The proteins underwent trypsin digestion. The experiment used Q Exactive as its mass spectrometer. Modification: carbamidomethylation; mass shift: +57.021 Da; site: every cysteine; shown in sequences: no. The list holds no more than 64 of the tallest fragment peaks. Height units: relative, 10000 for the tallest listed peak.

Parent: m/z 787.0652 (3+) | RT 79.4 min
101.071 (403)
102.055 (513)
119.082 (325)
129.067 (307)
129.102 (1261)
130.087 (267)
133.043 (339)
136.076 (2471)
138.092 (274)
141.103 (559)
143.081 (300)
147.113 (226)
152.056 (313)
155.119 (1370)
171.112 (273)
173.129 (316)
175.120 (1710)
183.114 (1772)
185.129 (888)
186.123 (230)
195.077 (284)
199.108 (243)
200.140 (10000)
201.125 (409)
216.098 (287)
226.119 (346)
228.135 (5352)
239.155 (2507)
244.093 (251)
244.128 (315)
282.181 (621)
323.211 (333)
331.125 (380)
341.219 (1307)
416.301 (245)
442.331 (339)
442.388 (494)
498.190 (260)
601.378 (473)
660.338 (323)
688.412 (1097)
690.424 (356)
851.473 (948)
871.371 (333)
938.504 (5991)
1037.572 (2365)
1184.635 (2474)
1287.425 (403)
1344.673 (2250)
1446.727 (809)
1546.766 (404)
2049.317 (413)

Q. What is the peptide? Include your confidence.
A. {"NLIAATNDTTCFVSYSGQLKR": "very high"}

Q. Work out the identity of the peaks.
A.
y(1) 175.120
y(3) 416.301
y(5) 601.378
y(6) 688.412
y(7) 851.473
y(8) 938.504
y(9) 1037.572
y(10) 1184.635
y(11) 1344.673
y(13) 1546.766
b(2) 228.135
b(3) 341.219
b(3)-H2O 323.211
a(2) 200.140
internal-AA 143.081
internal-IA 185.129
internal-TN 216.098
internal-AAT-H2O 226.119
internal-AAT 244.128
internal-TND 331.125
Imm-Q 101.071
Imm-C(cam) 133.043
Imm-Y 136.076

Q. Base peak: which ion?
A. m/z 200.140 = a(2); the first 2 residues (NL), charge 1+, minus CO.

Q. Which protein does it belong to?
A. Aspartate ammonia-lyase (HMPREF9195_00168, A0AA87NP35, Treponema medium), residues 261 to 281.

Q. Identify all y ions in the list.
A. y1, y3, y5, y6, y7, y8, y9, y10, y11 and y13.